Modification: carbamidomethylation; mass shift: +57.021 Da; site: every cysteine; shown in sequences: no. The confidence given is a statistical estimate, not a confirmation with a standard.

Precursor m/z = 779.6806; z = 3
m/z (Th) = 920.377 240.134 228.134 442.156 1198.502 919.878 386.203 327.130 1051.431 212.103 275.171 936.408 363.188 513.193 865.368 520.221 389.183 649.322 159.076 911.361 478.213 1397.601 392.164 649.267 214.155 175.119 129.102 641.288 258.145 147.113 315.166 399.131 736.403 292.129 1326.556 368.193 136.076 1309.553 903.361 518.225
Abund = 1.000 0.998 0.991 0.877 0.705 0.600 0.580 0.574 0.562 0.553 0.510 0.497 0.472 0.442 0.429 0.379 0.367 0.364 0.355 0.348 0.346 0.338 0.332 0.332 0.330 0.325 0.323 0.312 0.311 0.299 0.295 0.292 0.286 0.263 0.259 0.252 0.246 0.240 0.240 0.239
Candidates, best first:
  ASVQLPNDDAQFDASHYDSEK (confidence 0.99)
Chemical formula: C99H145N27O39
Theoretical neutral mass: 2336.0193 Da
Matched intensity: 72%
Fragment assignments:
129.10 y1-H2O
136.08 immonium Y
147.11 y1
159.08 b2
212.10 PN internal
228.13 VQ internal
240.13 b3-H2O
258.15 b3
315.17 SVQ internal
327.13 PND internal
363.19 y3
368.19 b4-H2O
386.20 b4
442.16 PNDD internal
478.21 y4
513.19 PNDDA internal
865.37 y7
911.36 y16-NH3 2+
919.88 y16 2+
920.38 y16 2+ M+1
936.41 y8
1051.43 y9
1198.50 y10
1326.56 y11
1397.60 y12

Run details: Organism(s): Homo sapiens. Experimental condition: clinical group: histologically normal; time: adult; material: monocytes; extract: basic reversed-phase peptide fractionation; method: basic reversed-phase fractionation, LTQ Orbitrap Elite; fraction: 24. MS/MS fragmentation: HCD.